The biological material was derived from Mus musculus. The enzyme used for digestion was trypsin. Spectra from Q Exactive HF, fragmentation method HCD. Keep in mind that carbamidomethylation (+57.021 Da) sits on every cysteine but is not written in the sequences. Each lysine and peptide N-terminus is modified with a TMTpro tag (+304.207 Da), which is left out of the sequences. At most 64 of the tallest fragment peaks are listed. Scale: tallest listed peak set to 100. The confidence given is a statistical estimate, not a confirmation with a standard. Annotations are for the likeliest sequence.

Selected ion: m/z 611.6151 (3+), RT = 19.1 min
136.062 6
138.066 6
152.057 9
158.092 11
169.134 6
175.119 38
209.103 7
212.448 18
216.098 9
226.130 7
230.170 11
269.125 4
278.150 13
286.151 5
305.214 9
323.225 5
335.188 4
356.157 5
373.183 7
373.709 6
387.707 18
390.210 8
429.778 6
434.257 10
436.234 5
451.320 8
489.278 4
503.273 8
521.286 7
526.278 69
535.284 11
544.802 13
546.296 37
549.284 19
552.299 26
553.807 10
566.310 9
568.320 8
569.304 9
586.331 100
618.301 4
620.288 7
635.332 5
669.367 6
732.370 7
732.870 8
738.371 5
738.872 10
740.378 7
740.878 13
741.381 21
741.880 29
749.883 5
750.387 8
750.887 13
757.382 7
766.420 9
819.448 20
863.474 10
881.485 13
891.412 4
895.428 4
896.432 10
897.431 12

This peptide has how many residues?
Length: 12 residues.

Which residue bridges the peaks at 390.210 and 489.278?
Delta = 99.068; match: valine (V) (residue mass 99.068).

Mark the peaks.
y1 at 175.119, y3 at 390.210, y4 at 489.278, y5 at 586.331, b1 at 434.257, b2 at 549.284, y1-NH3 at 158.092, y2-NH3 at 286.151, y3-NH3 at 373.183, y5-H2O at 568.320, y5-NH3 at 569.304, y6-H3PO4 at 669.367, y6-H3PO4 2+ at 335.188, y7-H3PO4 at 766.420, y8-H3PO4 at 863.474, b3-H3PO4 at 618.301, b4-H3PO4 2+ at 387.707, b5-H3PO4 2+ at 436.234, a2 at 521.286, intact tag at 305.214

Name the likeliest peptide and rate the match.
1) EDS[Phospho]RPPT[Phospho]PVSQR, 0.99

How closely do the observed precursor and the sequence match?
The expected m/z is 611.6137, making the error +2.4 ppm.

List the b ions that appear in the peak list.
b1 and b2.

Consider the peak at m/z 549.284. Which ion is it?
The signal at m/z 549.284 is annotated b2: the first 2 residues (ED), charge 1+.